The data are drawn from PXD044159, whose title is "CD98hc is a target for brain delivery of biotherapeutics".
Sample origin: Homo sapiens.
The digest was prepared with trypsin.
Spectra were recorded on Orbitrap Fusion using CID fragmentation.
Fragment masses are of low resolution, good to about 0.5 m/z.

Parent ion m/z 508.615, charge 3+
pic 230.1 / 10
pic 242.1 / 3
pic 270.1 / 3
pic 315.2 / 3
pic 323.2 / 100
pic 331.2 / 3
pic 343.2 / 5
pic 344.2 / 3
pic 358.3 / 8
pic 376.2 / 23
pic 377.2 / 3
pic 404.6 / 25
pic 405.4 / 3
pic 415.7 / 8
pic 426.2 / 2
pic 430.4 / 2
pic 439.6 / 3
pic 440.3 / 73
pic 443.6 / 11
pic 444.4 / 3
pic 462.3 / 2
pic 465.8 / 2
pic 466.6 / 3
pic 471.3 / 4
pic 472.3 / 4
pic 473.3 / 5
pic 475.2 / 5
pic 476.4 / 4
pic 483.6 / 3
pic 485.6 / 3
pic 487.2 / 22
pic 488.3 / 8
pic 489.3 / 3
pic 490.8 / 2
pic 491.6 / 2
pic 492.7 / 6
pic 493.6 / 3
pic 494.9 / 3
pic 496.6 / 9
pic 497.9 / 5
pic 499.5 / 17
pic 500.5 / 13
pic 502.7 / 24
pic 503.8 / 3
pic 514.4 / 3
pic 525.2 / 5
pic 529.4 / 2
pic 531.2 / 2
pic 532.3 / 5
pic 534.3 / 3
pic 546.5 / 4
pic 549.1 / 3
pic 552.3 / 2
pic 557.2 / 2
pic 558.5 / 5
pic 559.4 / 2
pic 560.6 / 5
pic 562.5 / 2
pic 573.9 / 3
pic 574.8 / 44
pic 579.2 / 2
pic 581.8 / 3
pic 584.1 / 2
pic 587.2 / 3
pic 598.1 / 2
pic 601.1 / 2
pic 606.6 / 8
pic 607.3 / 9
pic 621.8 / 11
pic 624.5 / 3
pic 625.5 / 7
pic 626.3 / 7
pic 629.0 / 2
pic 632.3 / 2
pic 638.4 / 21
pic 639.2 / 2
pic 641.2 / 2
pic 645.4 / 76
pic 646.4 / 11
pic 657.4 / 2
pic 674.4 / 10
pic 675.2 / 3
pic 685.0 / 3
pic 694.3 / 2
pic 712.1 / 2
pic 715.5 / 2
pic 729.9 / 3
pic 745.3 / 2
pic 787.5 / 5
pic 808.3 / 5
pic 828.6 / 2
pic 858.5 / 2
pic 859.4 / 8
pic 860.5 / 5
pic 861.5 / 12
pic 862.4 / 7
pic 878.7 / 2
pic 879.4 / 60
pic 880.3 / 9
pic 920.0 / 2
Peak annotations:
y(4)++	323.2
y(1)	376.2
y(1) 13C	377.2
b(6)++	404.6
b(7)++	440.3
y(7)++	443.6
y(2)	475.2
b(8)++	496.6
p-H2O+++	502.7
y(3)	532.3
b(10)++	574.8
b(4)	638.4
b(4) 13C	639.2
y(4)	645.4
y(4) 13C	646.4
b(6)	808.3
b(7)-H2O	861.5
b(7)-H2O 13C	862.4
b(7)	879.4
b(7) 13C	880.3
Rank 1: [TMT6plex]-GFGM[Oxidation]P[Oxidation]GAP[Oxidation]GVK[TMT6plex] [leaning]
Precursor neutral mass: 1522.823 Da